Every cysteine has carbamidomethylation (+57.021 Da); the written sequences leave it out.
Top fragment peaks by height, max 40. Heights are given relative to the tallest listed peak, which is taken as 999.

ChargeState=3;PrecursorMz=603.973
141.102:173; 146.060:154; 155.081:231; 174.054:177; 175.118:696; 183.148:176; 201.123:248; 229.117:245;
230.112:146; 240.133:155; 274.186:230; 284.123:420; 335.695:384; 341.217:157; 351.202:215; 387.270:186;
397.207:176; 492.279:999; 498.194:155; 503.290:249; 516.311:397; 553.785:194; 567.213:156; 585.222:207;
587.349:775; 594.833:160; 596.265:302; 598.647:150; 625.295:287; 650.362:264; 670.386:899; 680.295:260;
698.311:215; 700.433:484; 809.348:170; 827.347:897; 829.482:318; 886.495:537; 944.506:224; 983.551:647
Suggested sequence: SDHSASLEPGELAELVR - very strong
Chemical formula: C76H124N22O29
Calculated monoisotopic mass: 1808.8905 Da
Share of listed intensity explained: 64%
Protein match: N-acetylneuraminate-9-phosphate synthase (NANS, Q9NR45)
Position in protein: 248-264
Species: Homo sapiens
Order not fixed by the main ion series: S1-A5
Fragment ions:
155.081 int. PG
175.118 y1
201.123 int. SL
274.186 y2
284.123 int. EPG
387.270 y3
397.207 int. LEPG
492.279 y9²⁺
498.194 b5
516.311 y4
567.213 b6-H2O
585.222 b6
587.349 y5
680.295 b7-H2O
698.311 b7
700.433 y6
809.348 b8-H2O
827.347 b8
829.482 y7
886.495 y8
983.551 y9

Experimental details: Species sampled: Homo sapiens. The experiment used HCD for fragmentation.